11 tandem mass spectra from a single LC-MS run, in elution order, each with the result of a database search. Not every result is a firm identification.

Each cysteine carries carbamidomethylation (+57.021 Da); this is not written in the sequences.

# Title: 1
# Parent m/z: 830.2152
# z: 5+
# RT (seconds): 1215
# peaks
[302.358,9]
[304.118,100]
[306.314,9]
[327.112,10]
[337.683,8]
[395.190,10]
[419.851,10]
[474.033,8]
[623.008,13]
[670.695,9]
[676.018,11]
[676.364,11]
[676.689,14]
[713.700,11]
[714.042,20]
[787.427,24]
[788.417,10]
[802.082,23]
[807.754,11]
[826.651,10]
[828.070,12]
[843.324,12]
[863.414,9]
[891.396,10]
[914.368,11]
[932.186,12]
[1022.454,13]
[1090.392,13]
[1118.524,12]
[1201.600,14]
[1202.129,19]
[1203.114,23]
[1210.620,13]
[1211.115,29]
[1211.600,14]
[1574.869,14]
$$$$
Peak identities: none made
Leading candidate: unknown

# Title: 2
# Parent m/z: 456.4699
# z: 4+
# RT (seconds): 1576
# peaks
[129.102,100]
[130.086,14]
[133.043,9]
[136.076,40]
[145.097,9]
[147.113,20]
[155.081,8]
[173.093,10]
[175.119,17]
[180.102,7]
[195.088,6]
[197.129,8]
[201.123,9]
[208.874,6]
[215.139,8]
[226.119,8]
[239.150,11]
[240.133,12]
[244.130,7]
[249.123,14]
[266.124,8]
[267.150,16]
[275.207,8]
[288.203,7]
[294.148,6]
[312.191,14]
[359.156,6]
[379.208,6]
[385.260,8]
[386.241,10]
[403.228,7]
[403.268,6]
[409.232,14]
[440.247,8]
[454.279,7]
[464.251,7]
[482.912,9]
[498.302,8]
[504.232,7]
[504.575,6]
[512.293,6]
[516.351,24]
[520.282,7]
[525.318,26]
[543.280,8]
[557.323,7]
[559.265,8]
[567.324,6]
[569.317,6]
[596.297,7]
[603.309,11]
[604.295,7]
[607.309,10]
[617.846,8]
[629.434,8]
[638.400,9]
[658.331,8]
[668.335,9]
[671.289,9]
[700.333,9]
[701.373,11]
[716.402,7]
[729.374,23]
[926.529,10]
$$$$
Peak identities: 147.11 [y1], 294.15 [y2], 658.33 [b6], 129.10 [y1-H2O], 130.09 [y1-NH3], 136.08 [immonium Y]
Leading candidate: QDVPFAVYSNFNFM[Oxidation]K
ID confidence: outside chance
Could also be: KDVDAAYM[Oxidation]GRMDLHGK, outside chance
Another sequence also explains some of the peaks.

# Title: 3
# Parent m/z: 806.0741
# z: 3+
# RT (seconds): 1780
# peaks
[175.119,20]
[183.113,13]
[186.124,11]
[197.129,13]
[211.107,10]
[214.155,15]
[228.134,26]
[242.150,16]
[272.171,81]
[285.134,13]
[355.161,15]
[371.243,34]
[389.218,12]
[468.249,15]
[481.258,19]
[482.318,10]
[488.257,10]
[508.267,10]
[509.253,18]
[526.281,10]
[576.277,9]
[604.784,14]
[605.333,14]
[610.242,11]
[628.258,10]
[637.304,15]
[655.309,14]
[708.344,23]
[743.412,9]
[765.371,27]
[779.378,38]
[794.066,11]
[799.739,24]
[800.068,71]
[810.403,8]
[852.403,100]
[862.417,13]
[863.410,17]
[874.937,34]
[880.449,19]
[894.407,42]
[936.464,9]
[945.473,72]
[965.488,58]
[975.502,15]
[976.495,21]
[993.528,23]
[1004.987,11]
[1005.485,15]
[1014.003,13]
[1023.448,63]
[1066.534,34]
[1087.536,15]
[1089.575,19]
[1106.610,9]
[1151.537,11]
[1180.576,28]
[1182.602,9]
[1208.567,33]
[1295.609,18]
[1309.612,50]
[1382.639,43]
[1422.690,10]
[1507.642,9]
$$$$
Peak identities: none made
Leading candidate: none found
Several fragments fit a peptide of similar m/z: LNSDNTLSCSFVPR, 2+, precursor 805.39. Ions: 175.12 [y1], 228.13 [b2], 272.17 [y2], 371.24 [y3], 765.37 [y6], 852.40 [y7], 965.49 [y8], 1066.53 [y9], 1180.58 [y10], 1295.61 [y11], 1382.64 [y12]

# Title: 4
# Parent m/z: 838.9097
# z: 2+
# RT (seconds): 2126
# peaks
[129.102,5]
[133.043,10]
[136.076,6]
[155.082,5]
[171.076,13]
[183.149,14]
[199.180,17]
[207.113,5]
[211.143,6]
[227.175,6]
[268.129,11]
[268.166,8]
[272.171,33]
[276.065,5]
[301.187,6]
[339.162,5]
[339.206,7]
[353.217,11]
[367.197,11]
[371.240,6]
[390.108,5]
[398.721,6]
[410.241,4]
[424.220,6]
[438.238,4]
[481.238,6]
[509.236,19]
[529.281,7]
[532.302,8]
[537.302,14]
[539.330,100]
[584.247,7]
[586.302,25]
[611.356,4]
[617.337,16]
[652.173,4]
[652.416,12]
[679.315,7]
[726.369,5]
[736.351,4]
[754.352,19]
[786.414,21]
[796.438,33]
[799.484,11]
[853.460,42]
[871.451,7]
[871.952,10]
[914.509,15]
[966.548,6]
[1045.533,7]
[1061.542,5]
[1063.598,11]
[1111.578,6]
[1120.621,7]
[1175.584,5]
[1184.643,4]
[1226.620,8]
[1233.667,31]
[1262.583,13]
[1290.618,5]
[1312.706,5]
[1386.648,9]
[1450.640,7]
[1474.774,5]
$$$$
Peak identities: 272.17 [y2], 371.24 [y3], 539.33 [y5], 652.42 [y6], 799.48 [y7], 914.51 [y8], 1061.54 [y9], 1175.58 [y10], 1290.62 [y11], 1450.64 [y12], 227.18 [b2], 1226.62 [y11-CH4SO], 1386.65 [y12-CH4SO], 199.18 [a2], 268.17 [int. PAV], 390.11 [int. CDN], 133.04 [immonium C(cam)]
Leading candidate: LICDNM[Oxidation]DFIPAVPR
ID confidence: secure
Could also be: none
Explained intensity: 35%
Source protein: Peroxidase (PMEA_00003783, A0AAU9WDK4)

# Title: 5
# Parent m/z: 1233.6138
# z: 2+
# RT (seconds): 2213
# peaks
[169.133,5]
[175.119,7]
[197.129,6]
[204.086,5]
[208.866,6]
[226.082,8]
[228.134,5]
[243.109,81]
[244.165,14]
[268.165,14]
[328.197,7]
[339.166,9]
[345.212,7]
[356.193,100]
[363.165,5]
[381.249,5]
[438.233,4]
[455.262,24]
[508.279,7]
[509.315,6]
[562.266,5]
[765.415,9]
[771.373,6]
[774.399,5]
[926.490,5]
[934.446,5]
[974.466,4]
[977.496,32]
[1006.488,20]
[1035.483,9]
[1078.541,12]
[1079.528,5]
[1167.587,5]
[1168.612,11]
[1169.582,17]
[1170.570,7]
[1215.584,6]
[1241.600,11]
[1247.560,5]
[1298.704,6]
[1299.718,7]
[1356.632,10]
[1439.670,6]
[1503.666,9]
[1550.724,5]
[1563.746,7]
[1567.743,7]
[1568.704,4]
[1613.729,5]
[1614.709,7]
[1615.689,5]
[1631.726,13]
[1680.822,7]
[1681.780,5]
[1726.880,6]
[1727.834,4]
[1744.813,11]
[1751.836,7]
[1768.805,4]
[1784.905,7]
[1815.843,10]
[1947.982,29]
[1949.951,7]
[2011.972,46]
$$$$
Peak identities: 244.17 [y2], 345.21 [y3], 508.28 [y4], 765.42 [y7], 977.50 [y9], 1078.54 [y10], 1241.60 [y11], 1356.63 [y12], 1503.67 [y13], 1631.73 [y14], 1744.81 [y15], 1815.84 [y16], 2011.97 [y18], 1006.49 [y18++], 243.11 [b2], 356.19 [b3], 455.26 [b4], 1439.67 [y13-CH4SO], 1613.73 [y14-H2O], 1614.71 [y14-NH3], 1680.82 [y15-CH4SO], 1947.98 [y18-CH4SO], 1167.59 [y21-H2O++], 226.08 [b2-NH3], 339.17 [b3-NH3], 438.23 [b4-NH3], 328.20 [a3], 169.13 [int. VP-CO], 197.13 [int. VP], 268.17 [int. PVA], 381.25 [int. PVAI]
Leading candidate: NQLVPVAIQM[Oxidation]DYTPDSAVYTPK
ID confidence: secure
Could also be: none
Explained intensity: 72%
Source protein: Lipoxygenase domain-containing protein (PMEA_00018297, A0AAU9X799)

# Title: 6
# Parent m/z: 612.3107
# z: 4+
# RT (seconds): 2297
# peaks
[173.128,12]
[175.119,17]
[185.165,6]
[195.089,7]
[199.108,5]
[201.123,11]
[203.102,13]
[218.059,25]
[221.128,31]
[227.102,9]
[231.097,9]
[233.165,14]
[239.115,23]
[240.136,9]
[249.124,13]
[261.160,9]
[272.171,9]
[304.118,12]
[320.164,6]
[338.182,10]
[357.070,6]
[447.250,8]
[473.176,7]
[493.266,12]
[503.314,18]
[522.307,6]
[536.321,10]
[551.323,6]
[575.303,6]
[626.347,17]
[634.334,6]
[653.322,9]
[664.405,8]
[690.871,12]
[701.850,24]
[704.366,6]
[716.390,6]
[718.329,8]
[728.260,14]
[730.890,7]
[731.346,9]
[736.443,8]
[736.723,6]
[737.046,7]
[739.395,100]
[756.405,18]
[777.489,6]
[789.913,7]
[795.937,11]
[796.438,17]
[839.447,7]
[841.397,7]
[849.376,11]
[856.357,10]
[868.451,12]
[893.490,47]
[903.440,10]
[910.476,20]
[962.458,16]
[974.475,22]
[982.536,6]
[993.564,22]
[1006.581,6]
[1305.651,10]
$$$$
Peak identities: 175.12 [y1], 503.31 [y8++], 626.35 [y10++], 690.87 [y11++], 739.40 [y12++], 493.27 [y12+++], 795.94 [y13++], 239.12 [b2], 338.18 [b3], 728.26 [b6], 856.36 [b7], 796.44 [y13++ M+1]
Leading candidate: THVDCDKLPEMDLSLFITRR
ID confidence: probable
Could also be: none
Explained intensity: 31%
Source protein: Peroxidase (PMEA_00003783, A0AAU9WDK4)
Likely co-fragmented peptide: TFAM[Oxidation]SFFTVR, 2+, precursor 611.80. Ions: 249.12 [b2], 522.31 [y4], 756.41 [y6], 903.44 [y7], 974.48 [y8]

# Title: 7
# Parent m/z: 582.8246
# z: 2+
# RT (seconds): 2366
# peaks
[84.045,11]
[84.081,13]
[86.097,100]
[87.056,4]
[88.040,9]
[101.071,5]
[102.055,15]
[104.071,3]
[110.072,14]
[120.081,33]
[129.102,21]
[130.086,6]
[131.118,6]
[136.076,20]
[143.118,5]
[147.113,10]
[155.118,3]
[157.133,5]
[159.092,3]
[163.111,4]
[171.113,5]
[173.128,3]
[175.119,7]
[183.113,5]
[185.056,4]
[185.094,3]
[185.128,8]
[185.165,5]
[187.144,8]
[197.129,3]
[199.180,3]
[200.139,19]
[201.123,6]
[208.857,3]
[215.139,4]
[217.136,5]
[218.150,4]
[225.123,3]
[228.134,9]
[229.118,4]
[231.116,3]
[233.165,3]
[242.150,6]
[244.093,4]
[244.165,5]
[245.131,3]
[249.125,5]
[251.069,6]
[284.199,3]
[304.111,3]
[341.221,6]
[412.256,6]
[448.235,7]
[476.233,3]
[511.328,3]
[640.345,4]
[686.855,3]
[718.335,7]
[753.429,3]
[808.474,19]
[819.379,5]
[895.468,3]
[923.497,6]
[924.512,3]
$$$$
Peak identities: none made
Leading candidate: unknown

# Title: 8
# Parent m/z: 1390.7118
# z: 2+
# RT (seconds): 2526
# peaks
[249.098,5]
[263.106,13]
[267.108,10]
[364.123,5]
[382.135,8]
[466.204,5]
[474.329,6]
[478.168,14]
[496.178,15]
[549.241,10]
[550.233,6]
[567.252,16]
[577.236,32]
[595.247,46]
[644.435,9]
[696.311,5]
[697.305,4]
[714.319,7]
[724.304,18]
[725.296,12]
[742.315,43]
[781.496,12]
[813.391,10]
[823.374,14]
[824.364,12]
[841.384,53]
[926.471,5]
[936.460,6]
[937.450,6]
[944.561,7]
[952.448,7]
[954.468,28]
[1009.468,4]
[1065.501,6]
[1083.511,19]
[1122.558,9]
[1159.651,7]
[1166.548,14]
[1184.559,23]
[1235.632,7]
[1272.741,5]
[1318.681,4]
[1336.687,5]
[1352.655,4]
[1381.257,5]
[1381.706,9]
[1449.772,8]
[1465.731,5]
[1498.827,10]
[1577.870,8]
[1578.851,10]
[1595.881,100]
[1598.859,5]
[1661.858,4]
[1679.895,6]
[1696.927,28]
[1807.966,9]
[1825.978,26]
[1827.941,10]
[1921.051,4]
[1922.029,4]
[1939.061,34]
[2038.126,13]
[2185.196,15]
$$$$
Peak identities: none made
Leading candidate: no peptide assigned

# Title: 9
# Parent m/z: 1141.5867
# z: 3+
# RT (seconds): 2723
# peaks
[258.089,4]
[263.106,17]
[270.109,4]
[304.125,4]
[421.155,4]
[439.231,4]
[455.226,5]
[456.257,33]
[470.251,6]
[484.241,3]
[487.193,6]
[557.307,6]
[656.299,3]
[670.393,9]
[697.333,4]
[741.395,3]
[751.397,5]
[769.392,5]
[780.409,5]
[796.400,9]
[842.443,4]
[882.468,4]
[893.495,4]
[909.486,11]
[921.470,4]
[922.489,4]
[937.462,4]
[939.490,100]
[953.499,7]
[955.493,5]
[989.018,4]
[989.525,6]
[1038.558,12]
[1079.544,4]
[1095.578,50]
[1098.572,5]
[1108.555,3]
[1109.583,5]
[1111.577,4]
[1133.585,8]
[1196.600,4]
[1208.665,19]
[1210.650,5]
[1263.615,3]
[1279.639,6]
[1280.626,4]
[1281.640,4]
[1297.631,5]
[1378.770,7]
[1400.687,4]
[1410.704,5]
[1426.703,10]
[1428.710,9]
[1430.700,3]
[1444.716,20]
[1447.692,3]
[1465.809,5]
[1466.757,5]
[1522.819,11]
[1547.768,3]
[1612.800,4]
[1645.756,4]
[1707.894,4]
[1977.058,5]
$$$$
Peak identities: none made
Leading candidate: not identified

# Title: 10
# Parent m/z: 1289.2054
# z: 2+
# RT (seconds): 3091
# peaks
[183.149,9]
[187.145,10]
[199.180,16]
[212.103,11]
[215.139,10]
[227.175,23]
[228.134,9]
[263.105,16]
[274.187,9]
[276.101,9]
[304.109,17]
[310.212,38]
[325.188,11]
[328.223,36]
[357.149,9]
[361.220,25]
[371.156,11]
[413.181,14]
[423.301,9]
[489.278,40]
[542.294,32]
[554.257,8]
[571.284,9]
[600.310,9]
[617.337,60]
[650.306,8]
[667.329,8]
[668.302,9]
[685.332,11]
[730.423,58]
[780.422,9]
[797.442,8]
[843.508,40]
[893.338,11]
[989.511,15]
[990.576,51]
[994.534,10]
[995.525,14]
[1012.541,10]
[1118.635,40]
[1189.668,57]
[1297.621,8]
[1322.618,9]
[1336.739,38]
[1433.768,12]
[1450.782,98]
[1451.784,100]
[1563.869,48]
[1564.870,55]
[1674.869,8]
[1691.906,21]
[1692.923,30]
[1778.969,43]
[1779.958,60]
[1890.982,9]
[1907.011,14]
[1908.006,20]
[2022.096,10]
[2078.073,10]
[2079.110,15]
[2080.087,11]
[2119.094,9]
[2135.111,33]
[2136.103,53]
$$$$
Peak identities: none made
Leading candidate: no peptide assigned

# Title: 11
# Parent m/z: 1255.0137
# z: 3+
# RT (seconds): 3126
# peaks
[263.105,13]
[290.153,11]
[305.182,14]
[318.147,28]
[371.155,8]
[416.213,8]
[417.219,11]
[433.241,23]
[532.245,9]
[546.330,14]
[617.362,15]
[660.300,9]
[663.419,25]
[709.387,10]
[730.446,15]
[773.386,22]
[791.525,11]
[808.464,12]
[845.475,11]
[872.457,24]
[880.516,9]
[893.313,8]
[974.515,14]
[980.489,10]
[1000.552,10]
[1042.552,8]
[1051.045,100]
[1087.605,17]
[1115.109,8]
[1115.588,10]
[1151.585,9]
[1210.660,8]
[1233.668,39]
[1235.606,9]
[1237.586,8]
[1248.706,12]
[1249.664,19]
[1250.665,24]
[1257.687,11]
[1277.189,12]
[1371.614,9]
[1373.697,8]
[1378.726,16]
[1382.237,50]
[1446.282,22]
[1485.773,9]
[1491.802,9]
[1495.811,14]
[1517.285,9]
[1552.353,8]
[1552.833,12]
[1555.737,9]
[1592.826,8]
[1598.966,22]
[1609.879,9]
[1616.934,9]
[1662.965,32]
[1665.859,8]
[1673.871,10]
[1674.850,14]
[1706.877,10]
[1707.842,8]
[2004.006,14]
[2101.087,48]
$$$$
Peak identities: 305.18 [y3], 433.24 [y4], 546.33 [y5], 617.36 [y6], 730.45 [y7], 845.48 [y8], 974.52 [y9], 1087.61 [y10], 1250.67 [y11], 1378.73 [y12], 1491.80 [y13], 1592.83 [y14], 1706.88 [y15], 2004.01 [y18], 2101.09 [y19], 1051.05 [y19++], 1115.11 [y20++], 1277.19 [y24++], 1382.24 [y26++], 1446.28 [y27++], 1495.81 [y28++], 1552.35 [y29++], 318.15 [b3], 417.22 [b4], 532.25 [b5], 660.30 [b6], 773.39 [b7], 872.46 [b8], 1000.55 [b9], 1662.97 [b16], 880.52 [b17++], 1517.29 [b28++], 416.21 [y4-NH3], 1042.55 [y19-NH3++], 709.39 [b7-CH4SO], 1598.97 [b16-CH4SO], 290.15 [a3]
Leading candidate: M[Oxidation]GLVDQLVKPLGPGLKPPAENTLQYLEDIAIQSAK
ID confidence: secure
Could also be: none
Explained intensity: 68%

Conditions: The sample analysed here came from Pocillopora acuta. Experimental condition: material: whole larvae (pool of 10); time: stage 4 settler. enzyme=trypsin. For these measurements the instrument was Q Exactive HF and fragmentation was done by HCD.